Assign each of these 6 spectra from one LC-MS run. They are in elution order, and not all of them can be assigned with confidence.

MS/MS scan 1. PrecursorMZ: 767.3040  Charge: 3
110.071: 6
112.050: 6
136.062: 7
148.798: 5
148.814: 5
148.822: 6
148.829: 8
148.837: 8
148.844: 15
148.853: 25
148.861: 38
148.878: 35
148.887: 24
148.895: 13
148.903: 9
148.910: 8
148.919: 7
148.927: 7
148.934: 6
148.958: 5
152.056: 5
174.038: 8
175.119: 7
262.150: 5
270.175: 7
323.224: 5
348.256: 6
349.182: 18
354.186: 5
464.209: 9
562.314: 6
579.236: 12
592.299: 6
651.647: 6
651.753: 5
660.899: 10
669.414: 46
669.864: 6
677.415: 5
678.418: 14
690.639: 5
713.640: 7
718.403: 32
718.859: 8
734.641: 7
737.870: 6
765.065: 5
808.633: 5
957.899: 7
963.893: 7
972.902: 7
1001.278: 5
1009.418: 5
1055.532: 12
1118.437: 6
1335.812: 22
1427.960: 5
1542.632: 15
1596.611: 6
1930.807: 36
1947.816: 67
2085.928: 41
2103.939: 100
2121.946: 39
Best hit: [TMTpro]-AGEMRHS[Phospho]QASS[Phospho]DDDSSR - low, 45%; or [TMTpro]-AGEMRHS[Phospho]QAS[Phospho]SDDDSSR - low, 40%; or none of these - very low, 15%
Precursor neutral mass: 2298.890 Da
Fragment matches for the first candidate: 110.07 = imm. H, 175.12 = y1, 262.15 = y2, 348.26 = a1, 349.18 = y3, 464.21 = y4, 562.31 = b3, 579.24 = y5, 592.30 = b8-H3PO4^2, 734.64 = parent-H3PO4^3, 1055.53 = b7-H3PO4

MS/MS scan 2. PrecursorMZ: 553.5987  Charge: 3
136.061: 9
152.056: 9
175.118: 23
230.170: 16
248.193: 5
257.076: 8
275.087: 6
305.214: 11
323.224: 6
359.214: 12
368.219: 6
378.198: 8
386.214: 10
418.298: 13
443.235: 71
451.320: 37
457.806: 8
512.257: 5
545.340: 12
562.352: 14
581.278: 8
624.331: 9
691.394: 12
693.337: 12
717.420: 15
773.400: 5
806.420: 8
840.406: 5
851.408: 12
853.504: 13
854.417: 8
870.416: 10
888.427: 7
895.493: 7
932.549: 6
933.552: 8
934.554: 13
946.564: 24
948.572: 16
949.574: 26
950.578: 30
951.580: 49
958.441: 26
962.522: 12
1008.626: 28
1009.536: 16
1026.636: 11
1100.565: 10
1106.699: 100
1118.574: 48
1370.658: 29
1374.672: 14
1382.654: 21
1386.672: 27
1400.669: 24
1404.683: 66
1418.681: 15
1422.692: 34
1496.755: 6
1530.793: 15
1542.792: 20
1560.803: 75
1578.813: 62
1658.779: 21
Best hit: [TMTpro]-ISGEDRSS[Phospho]PGNR - fairly high, 95%
Chemical formula: C57[13C]7H109N20[15N]2O27P
Precursor neutral mass: 1657.774 Da
Fragment matches: 175.12 = y1, 305.21 = tag ion, 378.20 = y7-H3PO4^2, 418.30 = b1, 443.24 = y4, 512.26 = y5-H3PO4, 562.35 = b3, 691.39 = b4, 806.42 = b5, 870.42 = y8-H3PO4, 962.52 = b6, 1118.57 = b8-H3PO4, 1658.78 = parent

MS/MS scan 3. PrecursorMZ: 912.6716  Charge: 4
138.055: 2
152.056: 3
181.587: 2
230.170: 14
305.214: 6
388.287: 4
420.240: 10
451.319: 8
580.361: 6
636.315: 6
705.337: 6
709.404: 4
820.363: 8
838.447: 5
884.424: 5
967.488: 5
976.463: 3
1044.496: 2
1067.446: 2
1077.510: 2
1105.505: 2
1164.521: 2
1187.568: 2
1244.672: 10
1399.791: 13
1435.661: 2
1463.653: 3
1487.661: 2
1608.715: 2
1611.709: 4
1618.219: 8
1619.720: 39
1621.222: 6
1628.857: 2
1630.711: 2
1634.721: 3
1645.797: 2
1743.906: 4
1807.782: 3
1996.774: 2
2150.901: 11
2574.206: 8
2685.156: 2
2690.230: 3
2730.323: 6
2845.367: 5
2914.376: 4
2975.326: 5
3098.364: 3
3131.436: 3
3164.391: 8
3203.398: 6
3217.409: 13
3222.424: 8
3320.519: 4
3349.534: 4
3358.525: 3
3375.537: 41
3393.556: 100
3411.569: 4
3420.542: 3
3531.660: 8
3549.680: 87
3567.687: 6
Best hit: [TMTpro]-DTDS[Phospho]DREAGTETGGENNDK[TMTpro]EEEEK[TMTpro] - fairly high, 95%
Chemical formula: C125[13C]21H235N34[15N]6O65P
Precursor neutral mass: 3646.657 Da
Fragment matches: 305.21 = tag ion, 420.24 = b1, 451.32 = y1, 580.36 = y2, 636.32 = b3, 705.34 = b4-H3PO4, 709.40 = y3, 820.36 = b5-H3PO4, 838.45 = y4, 967.49 = y5, 976.46 = b6-H3PO4, 1105.51 = b7-H3PO4, 1187.57 = y16^2, 1399.79 = y6, 1463.65 = b11-H3PO4, 1628.86 = y8, 1807.78 = b15-H3PO4, 2150.90 = b18-H3PO4, 2574.21 = y18, 2730.32 = y19, 2845.37 = y20, 2914.38 = y21-H3PO4

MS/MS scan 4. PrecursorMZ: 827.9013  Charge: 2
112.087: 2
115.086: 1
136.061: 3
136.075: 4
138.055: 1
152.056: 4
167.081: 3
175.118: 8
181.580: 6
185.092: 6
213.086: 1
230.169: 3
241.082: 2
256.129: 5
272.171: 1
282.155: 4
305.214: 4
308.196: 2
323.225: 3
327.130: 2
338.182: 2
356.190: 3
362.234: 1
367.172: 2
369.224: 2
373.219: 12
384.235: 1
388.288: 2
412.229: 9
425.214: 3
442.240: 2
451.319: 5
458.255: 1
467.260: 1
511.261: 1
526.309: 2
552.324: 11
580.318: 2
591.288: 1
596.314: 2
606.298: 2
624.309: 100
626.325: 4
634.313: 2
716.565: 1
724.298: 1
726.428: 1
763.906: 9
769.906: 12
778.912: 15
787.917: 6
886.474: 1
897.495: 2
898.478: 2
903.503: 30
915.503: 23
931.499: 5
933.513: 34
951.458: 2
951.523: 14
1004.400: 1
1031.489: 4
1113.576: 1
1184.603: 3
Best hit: [Acetyl]-AAARPDPPIPSS[Phospho]PTR - fairly high, 95%; or [Acetyl]-AAARPDPPIPS[Phospho]SPTR - very low, 5%
Chemical formula: C68H112N21O25P
Precursor neutral mass: 1653.788 Da
Fragment matches for the first candidate: 112.09 = imm. R-NH3, 167.08 = b2-H2O, 175.12 = y1, 185.09 = b2, 213.09 = internal PD, 256.13 = b3, 308.20 = internal PPI, 356.19 = y3-NH3, 373.22 = y3, 384.24 = a4, 412.23 = b4, 442.24 = y4-H3PO4, 467.26 = y9-H3PO4^2, 596.31 = a6, 606.30 = b6-H2O, 624.31 = b6, 626.33 = y6-H3PO4, 724.30 = y6, 778.91 = parent-H3PO4^2, 903.50 = a9, 931.50 = b9, 933.51 = y9-H3PO4, 1031.49 = y9, 1184.60 = b12-H3PO4

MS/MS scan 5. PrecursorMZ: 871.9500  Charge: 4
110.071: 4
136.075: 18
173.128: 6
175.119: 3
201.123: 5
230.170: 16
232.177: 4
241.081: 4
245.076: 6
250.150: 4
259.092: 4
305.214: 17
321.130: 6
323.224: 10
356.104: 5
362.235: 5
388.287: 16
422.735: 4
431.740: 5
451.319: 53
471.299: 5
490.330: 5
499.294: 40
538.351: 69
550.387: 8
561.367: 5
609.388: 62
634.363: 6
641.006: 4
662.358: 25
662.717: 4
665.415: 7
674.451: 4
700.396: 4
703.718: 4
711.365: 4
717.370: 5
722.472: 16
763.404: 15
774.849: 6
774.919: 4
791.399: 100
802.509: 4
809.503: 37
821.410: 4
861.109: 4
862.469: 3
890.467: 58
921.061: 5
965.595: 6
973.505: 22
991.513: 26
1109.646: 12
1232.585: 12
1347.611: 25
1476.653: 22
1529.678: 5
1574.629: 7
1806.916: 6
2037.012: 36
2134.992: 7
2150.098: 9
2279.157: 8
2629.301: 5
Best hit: [TMTpro]-GHYEVTGS[Phospho]DDEAGK[TMTpro]LQGSGVSLASK[TMTpro] - high, 98%
Chemical formula: C128[13C]21H242N33[15N]6O53P
Precursor neutral mass: 3483.771 Da
Fragment matches: 110.07 = imm. H, 136.08 = imm. Y, 173.13 = internal VT-CO, 201.12 = internal VT, 245.08 = internal DE, 250.15 = b2^2, 305.21 = tag ion, 362.24 = b1, 451.32 = y1, 471.30 = a2, 490.33 = internal GK[TMTpro], 499.29 = b2, 538.35 = y2, 561.37 = internal AGK[TMTpro], 609.39 = y3, 634.36 = a3, 662.36 = b3, 674.45 = internal K[TMTpro]LQ, 722.47 = y4, 763.40 = a4, 791.40 = b4, 809.50 = y5, 862.47 = a5, 890.47 = b5, 965.60 = y7, 973.51 = b6-H2O, 991.51 = b6, 1109.65 = y9, 1232.59 = b9-H3PO4, 1347.61 = b10-H3PO4, 1476.65 = b11-H3PO4, 1574.63 = b11, 2037.01 = b14-H3PO4, 2134.99 = b14, 2150.10 = b15-H3PO4

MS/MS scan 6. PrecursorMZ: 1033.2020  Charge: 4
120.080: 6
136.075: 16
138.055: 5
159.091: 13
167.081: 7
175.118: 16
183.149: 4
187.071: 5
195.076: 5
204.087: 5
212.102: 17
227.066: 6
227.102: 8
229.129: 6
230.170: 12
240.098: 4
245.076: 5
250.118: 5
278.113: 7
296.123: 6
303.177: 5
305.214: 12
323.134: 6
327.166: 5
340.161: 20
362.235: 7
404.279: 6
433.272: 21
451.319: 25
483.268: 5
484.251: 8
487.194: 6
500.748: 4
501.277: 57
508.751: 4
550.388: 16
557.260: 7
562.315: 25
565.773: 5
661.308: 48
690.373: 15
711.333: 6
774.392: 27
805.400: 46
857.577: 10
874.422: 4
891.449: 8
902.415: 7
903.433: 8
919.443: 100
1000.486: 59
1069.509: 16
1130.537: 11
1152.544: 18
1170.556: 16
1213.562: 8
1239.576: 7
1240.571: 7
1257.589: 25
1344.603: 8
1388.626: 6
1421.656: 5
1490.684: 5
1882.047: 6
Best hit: [TMTpro]-GAEQDNPNQYSWGENYAASSGLMSTS[Phospho]PELC[Carbamidomethyl]PTQR - high, 98%
Chemical formula: C164[13C]7H259N46[15N]2O65PS2
Precursor neutral mass: 4128.779 Da
Fragment matches: 136.08 = imm. Y, 159.09 = imm. W, 175.12 = y1, 187.07 = internal GE, 212.10 = internal NP, 227.10 = internal PE, 250.12 = internal NY-CO, 278.11 = internal NY, 303.18 = y2, 305.21 = tag ion, 327.17 = internal PTQ, 340.16 = internal PNQ, 362.24 = b1, 433.27 = b2, 483.27 = y4-H2O, 484.25 = y4-NH3, 487.19 = internal WGEN, 500.75 = y8^2, 501.28 = y4, 562.32 = b3, 661.31 = y5, 690.37 = b4, 774.39 = y6, 805.40 = b5, 891.45 = a6, 902.42 = b6-NH3, 903.43 = y7, 919.44 = b6, 1000.49 = y8, 1069.51 = y9-H3PO4, 1130.54 = b8, 1170.56 = y10-H3PO4, 1257.59 = y11-H3PO4, 1388.63 = y12-H3PO4, 1421.66 = b10, 1490.68 = b11-H2O

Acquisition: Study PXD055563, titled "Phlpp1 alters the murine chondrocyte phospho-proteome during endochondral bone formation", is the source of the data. This one is from Mus musculus. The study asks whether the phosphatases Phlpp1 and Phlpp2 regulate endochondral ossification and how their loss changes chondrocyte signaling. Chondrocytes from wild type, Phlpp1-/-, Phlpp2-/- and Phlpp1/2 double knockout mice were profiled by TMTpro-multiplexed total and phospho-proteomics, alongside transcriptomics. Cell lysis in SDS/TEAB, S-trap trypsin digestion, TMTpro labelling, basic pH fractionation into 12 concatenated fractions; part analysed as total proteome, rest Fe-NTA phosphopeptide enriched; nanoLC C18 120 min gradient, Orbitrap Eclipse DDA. Sample details: material: chondrocytes; extract: phosphopeptide enriched (Fe-NTA); fraction: 12. Proteolysis was carried out with trypsin.